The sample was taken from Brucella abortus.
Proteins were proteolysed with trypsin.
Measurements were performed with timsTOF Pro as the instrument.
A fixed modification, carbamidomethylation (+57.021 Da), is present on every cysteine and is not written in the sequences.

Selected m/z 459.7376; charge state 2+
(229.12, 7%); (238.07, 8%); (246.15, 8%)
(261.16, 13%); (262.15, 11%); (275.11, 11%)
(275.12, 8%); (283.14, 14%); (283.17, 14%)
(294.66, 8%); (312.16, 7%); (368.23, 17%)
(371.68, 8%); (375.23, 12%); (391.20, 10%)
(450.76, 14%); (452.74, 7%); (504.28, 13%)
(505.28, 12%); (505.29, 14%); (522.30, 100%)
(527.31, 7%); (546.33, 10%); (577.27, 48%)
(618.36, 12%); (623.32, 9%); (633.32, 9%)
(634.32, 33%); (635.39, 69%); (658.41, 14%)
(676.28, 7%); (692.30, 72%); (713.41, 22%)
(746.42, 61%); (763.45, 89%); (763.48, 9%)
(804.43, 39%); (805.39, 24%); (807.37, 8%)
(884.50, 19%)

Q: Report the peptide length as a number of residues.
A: 7 residues in total.

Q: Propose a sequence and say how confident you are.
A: ILDWTDR, 0.98

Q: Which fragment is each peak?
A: 391.20 y(3), 577.27 y(4), 692.30 y(5), 805.39 y(6)
Looks chimeric with: GPQIFLSR [z=2] - 262.15 y(2), 375.23 y(3), 522.30 y(4), 635.39 y(5), 763.45 y(6)